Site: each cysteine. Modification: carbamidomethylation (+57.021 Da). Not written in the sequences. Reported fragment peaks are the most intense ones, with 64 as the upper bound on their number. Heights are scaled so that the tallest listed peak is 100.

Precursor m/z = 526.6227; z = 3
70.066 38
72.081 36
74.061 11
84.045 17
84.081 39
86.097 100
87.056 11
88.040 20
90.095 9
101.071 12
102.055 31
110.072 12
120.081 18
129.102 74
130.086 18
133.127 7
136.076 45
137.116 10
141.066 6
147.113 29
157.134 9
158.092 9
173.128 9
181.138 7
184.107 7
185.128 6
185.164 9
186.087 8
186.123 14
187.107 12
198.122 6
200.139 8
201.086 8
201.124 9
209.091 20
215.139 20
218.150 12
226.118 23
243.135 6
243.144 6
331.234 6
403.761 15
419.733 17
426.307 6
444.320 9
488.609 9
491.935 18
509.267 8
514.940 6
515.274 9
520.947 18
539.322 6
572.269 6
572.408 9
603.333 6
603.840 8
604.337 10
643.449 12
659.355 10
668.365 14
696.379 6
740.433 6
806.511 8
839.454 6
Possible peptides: {"NKEEAAEYAKLLAK": "99%"}
Mods: none | Bonds covered: 12 of 13 | Organism: Homo sapiens | Measured neutral mass: 1576.846 Da | Residues the ladder does not order: A6-E7
Ion assignments: [(74.061, "y1++"), (84.045, "Imm-E-H2O"), (84.081, "Imm-K-NH3"), (86.097, "Imm-L/I"), (87.056, "a1"), (102.055, "Imm-E"), (129.102, "y1-H2O"), (130.086, "y1-NH3"), (136.076, "Imm-Y"), (147.113, "y1"), (200.139, "y2-H2O"), (201.124, "y2-NH3"), (218.150, "y2"), (226.118, "b2-NH3"), (243.144, "b2"), (331.234, "y3"), (403.761, "y7++"), (426.307, "y4-H2O"), (444.320, "y4"), (488.609, "y13+++"), (520.947, "p-NH3+++"), (539.322, "y10++"), (572.269, "b5"), (572.408, "y5"), (603.840, "y11++"), (604.337, "y11++ 13C"), (643.449, "y6"), (659.355, "y12-H2O++"), (668.365, "y12++"), (806.511, "y7")]

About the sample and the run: The sample is from Homo sapiens. The study maps where in the cell proteins are degraded by the proteasome in U2OS osteosarcoma cells. It combines proteasome inhibitor treatment with SILAC quantitative proteomics and subcellular fractionation into nuclear, cytosolic, membrane and cytoskeletal compartments, followed by protein or peptide fractionation before LC-MS. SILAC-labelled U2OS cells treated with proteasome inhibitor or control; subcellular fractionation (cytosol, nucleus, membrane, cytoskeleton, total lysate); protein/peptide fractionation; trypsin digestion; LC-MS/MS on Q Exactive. Recorded for this sample: strain: U2OS; material: cells; extract: membrane fraction; method: SILAC labelling, Q Exactive. Digestion of the proteins employed trypsin. Fragmentation by HCD.